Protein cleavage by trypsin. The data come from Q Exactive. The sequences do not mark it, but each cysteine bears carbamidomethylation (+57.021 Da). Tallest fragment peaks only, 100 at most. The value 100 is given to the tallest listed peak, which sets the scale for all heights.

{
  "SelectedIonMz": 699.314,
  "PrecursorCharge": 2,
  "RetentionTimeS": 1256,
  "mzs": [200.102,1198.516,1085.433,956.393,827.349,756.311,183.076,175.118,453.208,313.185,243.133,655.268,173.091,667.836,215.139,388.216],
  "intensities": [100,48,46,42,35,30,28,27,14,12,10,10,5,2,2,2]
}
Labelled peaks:
- b2, 200.102
- y10, 1198.516
- y9, 1085.433
- y8, 956.393
- y7, 827.349
- y6, 756.311
- b2-NH3, 183.076
- y1, 175.118
- y3, 453.208
- b3, 313.185
- IE internal, 243.133
- y5, 655.268
- AT internal, 173.091
- IE-CO internal, 215.139
Peptide: AQIEEATSDYDR [almost certain]
Modifications: none; Intensity explained: 99%; Bonds covered: 8 of 11; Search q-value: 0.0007; Observed mass: 1396.613 Da; Stretches of unproven order: A1-Q2, S8-D9, Y10-D11